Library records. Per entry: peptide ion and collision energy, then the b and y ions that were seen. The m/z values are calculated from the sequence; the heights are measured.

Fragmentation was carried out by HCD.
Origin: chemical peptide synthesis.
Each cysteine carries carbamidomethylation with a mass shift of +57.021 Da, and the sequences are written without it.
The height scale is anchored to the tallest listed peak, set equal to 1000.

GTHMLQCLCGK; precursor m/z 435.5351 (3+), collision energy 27
[147.113, 110] y1
[204.134, 220] y2
[239.128, 30] y4++
[270.634, 60] b5++
[296.135, 280] b3
[319.143, 70] y5++
[334.663, 170] b6++
[364.165, 1000] y3
[414.678, 40] b7++
[427.176, 380] b4
[477.249, 710] y4
[540.260, 320] b5
[573.764, 30] y9++
[637.280, 940] y5
[668.318, 190] b6
[765.338, 40] y6
[828.349, 90] b7

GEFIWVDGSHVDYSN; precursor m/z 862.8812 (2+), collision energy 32
[133.061, 110] y1
[187.071, 360] b2
[220.093, 150] y2
[334.140, 1000] b3
[383.156, 20] y3
[447.224, 170] b4
[597.251, 10] y5
[633.303, 120] b5
[732.372, 40] b6
[734.310, 130] y6
[821.342, 30] y7
[878.364, 160] y8
[993.391, 230] y9
[1092.459, 210] y10
[1227.579, 20] b11
[1278.539, 340] y11
[1342.606, 40] b12
[1391.623, 40] y12
[1505.670, 20] b13

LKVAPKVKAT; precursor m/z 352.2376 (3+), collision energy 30
[120.066, 360] y1
[191.103, 100] y2
[242.186, 150] b2
[273.684, 20] y5++
[319.198, 270] y3
[322.211, 1000] y6++
[341.255, 70] b3
[357.729, 280] y7++
[407.263, 190] y8++
[412.292, 130] b4
[418.266, 280] y4
[471.311, 350] y9++
[546.361, 160] y5
[643.414, 460] y6
[714.451, 260] y7
[813.519, 60] y8

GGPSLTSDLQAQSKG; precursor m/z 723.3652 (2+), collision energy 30
[204.134, 100] y2
[212.103, 70] b3
[291.166, 220] y3
[299.135, 170] b4
[412.219, 170] b5
[419.225, 130] y4
[490.262, 530] y5
[513.267, 80] b6
[600.299, 30] b7
[618.321, 120] y6
[666.344, 340] y13++
[731.405, 150] y7
[828.410, 40] b9
[846.432, 160] y8
[933.464, 500] y9
[956.468, 30] b10
[1027.505, 30] b11
[1034.511, 1000] y10
[1147.595, 180] y11
[1234.627, 160] y12

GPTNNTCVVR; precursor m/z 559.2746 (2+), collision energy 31
[155.081, 440] b2
[175.119, 470] y1
[256.129, 310] b3
[274.187, 360] y2
[370.172, 110] b4
[373.256, 210] y3
[484.215, 40] b5
[530.764, 310] y9++
[533.286, 450] y4
[634.334, 650] y5
[748.377, 750] y6
[862.420, 1000] y7
[963.468, 970] y8

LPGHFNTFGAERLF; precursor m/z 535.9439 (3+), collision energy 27
[166.086, 40] y1
[211.144, 20] b2
[318.179, 50] y5++
[333.672, 60] b6++
[346.690, 50] y6++
[384.195, 160] b7++
[405.224, 20] b4
[420.224, 110] y7++
[435.271, 80] y3
[457.730, 50] b8++
[486.240, 30] b9++
[552.293, 20] b5
[564.314, 210] y4
[635.351, 150] y5
[664.331, 30] b12++
[666.336, 50] b6
[669.833, 30] y11++
[692.373, 1000] y6
[698.344, 50] y12++
[720.873, 20] b13++
[746.870, 370] y13++
[767.383, 180] b7
[839.441, 110] y7
[914.452, 20] b8
[940.489, 20] y8
[971.473, 20] b9
[1054.532, 10] y9

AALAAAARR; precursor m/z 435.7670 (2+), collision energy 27
[175.119, 1000] y1
[256.166, 240] b3
[308.188, 170] y6++
[327.203, 120] b4
[364.730, 720] y7++
[400.248, 160] y8++
[473.294, 140] y4
[544.331, 190] y5
[615.369, 490] y6
[696.415, 340] b8

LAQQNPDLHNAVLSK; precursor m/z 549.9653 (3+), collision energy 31
[147.113, 294] y1
[185.128, 412] b2
[234.145, 412] y2
[313.187, 94] b3
[347.229, 282] y3
[384.722, 224] y7++
[441.264, 518] y8++
[547.304, 1000] y10++
[604.325, 482] y11++
[631.377, 306] y6
[651.333, 82] b12++
[652.341, 106] b6
[668.354, 247] y12++
[732.384, 271] y13++
[767.902, 718] y14++
[881.520, 106] y8
[1093.600, 553] y10
[1207.643, 82] y11

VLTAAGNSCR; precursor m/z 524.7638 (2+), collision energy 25
[175.119, 50] y1
[213.160, 410] b2
[314.207, 160] b3
[332.645, 30] y6++
[335.150, 20] y2
[385.245, 40] b4
[418.688, 310] y8++
[422.182, 50] y3
[456.282, 60] b5
[475.230, 80] y9++
[536.225, 50] y4
[593.246, 470] y5
[664.283, 440] y6
[735.320, 350] y7
[836.368, 1000] y8
[949.452, 30] y9

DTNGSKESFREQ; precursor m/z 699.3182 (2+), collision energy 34
[147.076, 500] y1
[217.082, 219] b2
[331.125, 62] b3
[388.146, 125] b4
[432.220, 156] y3
[534.259, 188] y9++
[579.289, 219] y4
[591.281, 531] y10++
[603.273, 94] b6
[626.284, 156] b11++
[641.805, 406] y11++
[666.321, 594] y5
[795.363, 1000] y6
[923.458, 406] y7
[1010.490, 312] y8
[1067.512, 344] y9
[1181.555, 125] y10